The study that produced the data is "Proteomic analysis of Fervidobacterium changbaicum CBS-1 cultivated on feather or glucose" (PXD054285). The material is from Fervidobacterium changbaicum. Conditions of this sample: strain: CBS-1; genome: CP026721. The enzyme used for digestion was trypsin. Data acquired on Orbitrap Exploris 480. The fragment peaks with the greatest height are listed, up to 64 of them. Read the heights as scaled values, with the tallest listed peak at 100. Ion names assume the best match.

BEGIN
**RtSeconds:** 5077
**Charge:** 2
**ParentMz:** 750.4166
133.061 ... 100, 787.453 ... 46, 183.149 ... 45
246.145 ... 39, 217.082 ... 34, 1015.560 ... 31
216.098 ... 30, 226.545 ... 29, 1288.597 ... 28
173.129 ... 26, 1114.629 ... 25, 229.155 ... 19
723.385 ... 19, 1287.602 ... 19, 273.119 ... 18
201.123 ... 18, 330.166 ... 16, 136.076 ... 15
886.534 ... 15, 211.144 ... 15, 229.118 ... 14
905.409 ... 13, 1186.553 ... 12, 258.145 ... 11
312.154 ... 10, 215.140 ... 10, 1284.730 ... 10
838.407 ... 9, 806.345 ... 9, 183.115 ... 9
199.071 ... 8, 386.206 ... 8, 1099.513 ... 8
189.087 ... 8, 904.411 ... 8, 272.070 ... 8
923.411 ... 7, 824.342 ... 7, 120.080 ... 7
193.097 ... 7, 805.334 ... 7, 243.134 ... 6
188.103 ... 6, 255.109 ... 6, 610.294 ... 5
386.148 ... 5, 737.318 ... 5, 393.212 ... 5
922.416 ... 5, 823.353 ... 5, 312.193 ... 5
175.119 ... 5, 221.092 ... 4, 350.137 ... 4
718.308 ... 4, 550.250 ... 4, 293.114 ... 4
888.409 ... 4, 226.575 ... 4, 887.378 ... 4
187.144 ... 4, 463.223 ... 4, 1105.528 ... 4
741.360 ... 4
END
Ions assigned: 175.119 y1; 787.453 y7; 1015.560 y9; 1114.629 y10; 1284.730 y12; 216.098 b2; 273.119 b3; 386.206 b4; 199.071 b2-NH3; 255.109 b3-H2O; 188.103 a2
First choice: NTGLVEVPMGITLR (prob. 99%)
Modifications: none
Chemical formula: C65H114N18O20S
Calculated monoisotopic mass: 1498.8177 Da
Precursor mass error: +0.6 ppm
Intensity explained: 22%
Bond coverage: 6 of 13
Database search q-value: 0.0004
Protein match: NADH-quinone oxidoreductase subunit NuoF (CBS1_03035, A0ABX5QRD5)
Location: 364-377
Species: Fervidobacterium changbaicum
Measured neutral mass: 1498.819 Da
Order not shown by the fragments: N1-T2, E6-V7, P8-L13